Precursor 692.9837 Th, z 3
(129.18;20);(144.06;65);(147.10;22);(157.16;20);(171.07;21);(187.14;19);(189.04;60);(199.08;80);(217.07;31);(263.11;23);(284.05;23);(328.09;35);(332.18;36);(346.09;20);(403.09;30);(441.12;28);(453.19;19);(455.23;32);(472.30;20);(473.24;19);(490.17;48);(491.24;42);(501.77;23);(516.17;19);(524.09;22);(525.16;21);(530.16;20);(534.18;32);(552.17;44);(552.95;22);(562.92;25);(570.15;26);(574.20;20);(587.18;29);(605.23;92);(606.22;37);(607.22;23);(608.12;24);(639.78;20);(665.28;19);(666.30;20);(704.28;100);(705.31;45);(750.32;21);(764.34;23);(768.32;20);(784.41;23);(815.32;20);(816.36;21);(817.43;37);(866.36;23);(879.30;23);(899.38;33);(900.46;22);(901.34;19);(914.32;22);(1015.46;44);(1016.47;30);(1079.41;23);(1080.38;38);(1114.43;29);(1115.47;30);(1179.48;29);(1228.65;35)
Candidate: DTETSN(+0.98)HLVDM(+15.99)IVDSAGQK
P(correct): 95%
Elemental formula: C84H137N23O36S
Precursor mass error: -1.2 ppm
Share of listed intensity explained: 47%
Backbone bonds with an ion: 13 of 18
Protein's organism: Trichodesmium erythraeum
Residues whose order the peaks leave open: D1-T2, N6-L8, D10-M11, G17-Q18
Matched peaks: y7 = 704.28 | y6 = 605.23 | b2-H2O = 199.08 | a2 = 189.04 | y5 = 490.17 | y7 M+1 = 705.31 | y6 M+1 = 606.22 | y8 = 817.43 | y3 = 332.18 | b3-H2O = 328.09 | b8 = 899.38 | b5 = 534.18 | b2 = 217.07 | y4 = 403.09 | y6-H2O = 587.18 | y10 = 1079.41 | y16^2 = 866.36 | y1 = 147.10 | b8 M+1 = 900.46 | y15^2 = 816.36 | b3 = 346.09 | b7-H2O = 768.32 | y5-H2O = 472.30 | b5-H2O = 516.17

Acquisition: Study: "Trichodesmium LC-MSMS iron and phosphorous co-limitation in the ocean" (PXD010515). Species sampled: Trichodesmium erythraeum IMS101. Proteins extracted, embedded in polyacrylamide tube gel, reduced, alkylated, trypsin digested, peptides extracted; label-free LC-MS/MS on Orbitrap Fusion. Recorded for this sample: strain: IMS101. The proteins underwent trypsin digestion. Instrument used: Orbitrap Fusion. Fragments were measured at unit resolution, so match them within 0.5 m/z.